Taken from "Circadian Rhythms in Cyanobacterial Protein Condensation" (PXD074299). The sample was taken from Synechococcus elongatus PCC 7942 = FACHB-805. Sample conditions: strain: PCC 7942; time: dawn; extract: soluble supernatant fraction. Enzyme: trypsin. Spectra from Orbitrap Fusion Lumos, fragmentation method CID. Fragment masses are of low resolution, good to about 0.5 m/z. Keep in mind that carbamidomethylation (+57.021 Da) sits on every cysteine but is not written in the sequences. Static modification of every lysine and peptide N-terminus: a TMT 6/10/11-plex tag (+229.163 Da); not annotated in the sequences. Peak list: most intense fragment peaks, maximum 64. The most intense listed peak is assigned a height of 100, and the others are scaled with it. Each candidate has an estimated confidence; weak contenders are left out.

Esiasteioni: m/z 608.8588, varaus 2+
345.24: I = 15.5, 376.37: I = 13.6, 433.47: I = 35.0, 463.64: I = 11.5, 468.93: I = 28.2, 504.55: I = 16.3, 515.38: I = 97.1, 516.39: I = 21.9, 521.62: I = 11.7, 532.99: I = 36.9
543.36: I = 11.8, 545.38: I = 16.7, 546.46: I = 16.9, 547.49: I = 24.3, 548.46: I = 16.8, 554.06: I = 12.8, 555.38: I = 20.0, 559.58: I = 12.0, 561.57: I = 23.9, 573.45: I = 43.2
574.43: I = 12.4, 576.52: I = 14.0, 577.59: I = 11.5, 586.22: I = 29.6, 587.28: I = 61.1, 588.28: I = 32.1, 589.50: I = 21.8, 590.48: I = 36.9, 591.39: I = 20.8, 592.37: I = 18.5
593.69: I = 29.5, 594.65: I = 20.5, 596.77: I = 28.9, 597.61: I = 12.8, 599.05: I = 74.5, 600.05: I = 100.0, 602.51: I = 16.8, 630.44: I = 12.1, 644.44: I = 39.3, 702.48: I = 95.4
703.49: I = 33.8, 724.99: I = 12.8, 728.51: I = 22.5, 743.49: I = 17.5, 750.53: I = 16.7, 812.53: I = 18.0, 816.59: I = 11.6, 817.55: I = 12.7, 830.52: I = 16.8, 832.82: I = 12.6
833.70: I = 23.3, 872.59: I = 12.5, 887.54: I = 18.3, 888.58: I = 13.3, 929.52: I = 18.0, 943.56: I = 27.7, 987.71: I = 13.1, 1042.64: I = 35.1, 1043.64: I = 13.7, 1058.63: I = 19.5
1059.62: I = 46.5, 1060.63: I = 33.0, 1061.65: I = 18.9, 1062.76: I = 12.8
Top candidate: GLDEVSLVR (very high)
Modified residues: only the fixed ones; Precursor error: +0.4 ppm; Intensity explained: 37%; Bonds covered: 7 of 8; Source protein: Bicarbonate transport ATP-binding protein CmpC (cmpC, Q55107); Organism: Synechococcus elongatus; Termini: one end was not made by the enzyme; Order not shown by the fragments: G1-L2
Annotation:
345.24: I = 15.5 ?, 376.37: I = 13.6 ?, 433.47: I = 35.0 ?, 463.64: I = 11.5 ?, 468.93: I = 28.2 ?, 504.55: I = 16.3 ?, 515.38: I = 97.1 b3, 516.39: I = 21.9 b3 iso1, 521.62: I = 11.7 ?, 532.99: I = 36.9 ?
543.36: I = 11.8 ?, 545.38: I = 16.7 ?, 546.46: I = 16.9 ?, 547.49: I = 24.3 ?, 548.46: I = 16.8 ?, 554.06: I = 12.8 ?, 555.38: I = 20.0 y5-18, 559.58: I = 12.0 ?, 561.57: I = 23.9 ?, 573.45: I = 43.2 y5
574.43: I = 12.4 y5 iso1, 576.52: I = 14.0 ?, 577.59: I = 11.5 ?, 586.22: I = 29.6 ?, 587.28: I = 61.1 ?, 588.28: I = 32.1 ?, 589.50: I = 21.8 ?, 590.48: I = 36.9 ?, 591.39: I = 20.8 ?, 592.37: I = 18.5 ?
593.69: I = 29.5 ?, 594.65: I = 20.5 ?, 596.77: I = 28.9 ?, 597.61: I = 12.8 ?, 599.05: I = 74.5 ?, 600.05: I = 100.0 precursor-18^2+, 602.51: I = 16.8 ?, 630.44: I = 12.1 ?, 644.44: I = 39.3 b4, 702.48: I = 95.4 y6
703.49: I = 33.8 y6 iso1, 724.99: I = 12.8 ?, 728.51: I = 22.5 ?, 743.49: I = 17.5 b5, 750.53: I = 16.7 ?, 812.53: I = 18.0 b6-18, 816.59: I = 11.6 ?, 817.55: I = 12.7 y7, 830.52: I = 16.8 b6, 832.82: I = 12.6 ?
833.70: I = 23.3 ?, 872.59: I = 12.5 ?, 887.54: I = 18.3 ?, 888.58: I = 13.3 ?, 929.52: I = 18.0 ?, 943.56: I = 27.7 b7, 987.71: I = 13.1 ?, 1042.64: I = 35.1 b8, 1043.64: I = 13.7 b8 iso1, 1058.63: I = 19.5 ?
1059.62: I = 46.5 ?, 1060.63: I = 33.0 ?, 1061.65: I = 18.9 ?, 1062.76: I = 12.8 ?